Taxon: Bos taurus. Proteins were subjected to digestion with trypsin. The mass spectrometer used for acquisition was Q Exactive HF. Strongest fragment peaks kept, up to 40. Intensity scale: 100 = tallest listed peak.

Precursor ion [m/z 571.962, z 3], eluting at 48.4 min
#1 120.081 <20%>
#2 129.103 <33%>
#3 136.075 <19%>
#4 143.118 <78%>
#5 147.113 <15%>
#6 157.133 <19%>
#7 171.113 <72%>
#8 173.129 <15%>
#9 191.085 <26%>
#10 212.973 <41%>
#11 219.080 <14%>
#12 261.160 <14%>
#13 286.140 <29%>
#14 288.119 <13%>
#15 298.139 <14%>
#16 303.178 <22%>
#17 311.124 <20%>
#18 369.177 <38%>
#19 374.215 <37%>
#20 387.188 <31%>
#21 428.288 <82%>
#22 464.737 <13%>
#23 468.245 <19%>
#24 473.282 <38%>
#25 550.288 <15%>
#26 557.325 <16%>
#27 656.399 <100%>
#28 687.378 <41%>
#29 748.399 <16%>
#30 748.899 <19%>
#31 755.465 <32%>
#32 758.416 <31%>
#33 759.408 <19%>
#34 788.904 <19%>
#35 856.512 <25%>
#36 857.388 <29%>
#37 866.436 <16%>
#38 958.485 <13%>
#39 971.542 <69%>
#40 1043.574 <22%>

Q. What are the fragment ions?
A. a2 191.085; b2 219.080; internal VAD 286.140; y3 303.178; y4 374.215; y5 473.282; y7 687.378; y15(2+) 748.399; y15(2+) isotope 748.899; y8 758.416; b8 857.388

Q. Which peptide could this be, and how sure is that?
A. M(+15.99)AGVRPDNVADVVAGAR
Confidence in the match: firm

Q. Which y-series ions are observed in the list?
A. y3, y4, y5, y7, y8 and y15.

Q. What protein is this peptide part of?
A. Kelch repeat and BTB domain containing 11 (KBTBD11, E1BF13), residues 209 to 225.